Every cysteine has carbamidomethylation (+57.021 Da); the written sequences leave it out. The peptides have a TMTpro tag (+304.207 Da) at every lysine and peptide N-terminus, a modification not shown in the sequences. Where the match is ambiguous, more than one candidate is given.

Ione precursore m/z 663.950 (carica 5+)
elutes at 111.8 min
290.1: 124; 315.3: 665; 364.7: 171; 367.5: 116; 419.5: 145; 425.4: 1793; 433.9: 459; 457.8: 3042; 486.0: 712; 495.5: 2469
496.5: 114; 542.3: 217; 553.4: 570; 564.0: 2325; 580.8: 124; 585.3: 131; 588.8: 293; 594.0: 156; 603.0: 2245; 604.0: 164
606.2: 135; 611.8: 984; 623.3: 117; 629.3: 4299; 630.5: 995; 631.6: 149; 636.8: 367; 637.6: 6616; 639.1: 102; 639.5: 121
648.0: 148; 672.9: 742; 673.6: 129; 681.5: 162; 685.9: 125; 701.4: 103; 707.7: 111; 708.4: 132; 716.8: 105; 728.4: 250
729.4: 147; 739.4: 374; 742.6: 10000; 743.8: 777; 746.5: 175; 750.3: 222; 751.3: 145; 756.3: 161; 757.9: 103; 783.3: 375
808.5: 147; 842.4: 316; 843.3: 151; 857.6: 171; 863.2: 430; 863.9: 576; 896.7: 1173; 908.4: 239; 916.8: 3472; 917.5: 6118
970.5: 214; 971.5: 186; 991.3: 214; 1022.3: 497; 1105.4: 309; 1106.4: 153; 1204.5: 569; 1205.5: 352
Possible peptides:
#1 EKPYFPIPEDCTFIQNVPLEDR: 0.99
Bonds covered: 9 of 21
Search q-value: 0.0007
Protein match: Heterogeneous nuclear ribonucleoprotein U (Hnrnpu, Q8VEK3)
Residues: 439-460
Precursor neutral mass: 3314.714 Da
Fragment annotation: b7++ = 742.6, b5++ = 637.6, y5 = 629.3, y15++ = 916.8, b4++ = 564.0, y5 iso1 = 630.5, y8++ = 486.0, y5++ = 315.3, y17++ = 1022.3, b2++ = 433.9, y7 = 842.4, y6 = 728.4, y9++ = 542.3, y8 = 970.5, y7 iso1 = 843.3, y6 iso1 = 729.4

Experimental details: Derived from Mus musculus. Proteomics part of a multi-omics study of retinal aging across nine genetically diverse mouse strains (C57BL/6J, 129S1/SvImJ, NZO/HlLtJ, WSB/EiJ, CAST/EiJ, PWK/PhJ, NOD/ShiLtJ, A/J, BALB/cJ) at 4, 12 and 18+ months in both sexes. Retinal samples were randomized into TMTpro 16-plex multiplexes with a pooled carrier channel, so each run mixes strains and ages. Digestion: trypsin. Acquisition details: instrument Orbitrap Eclipse, fragmentation CID. Fragment m/z values are accurate only to about 0.5.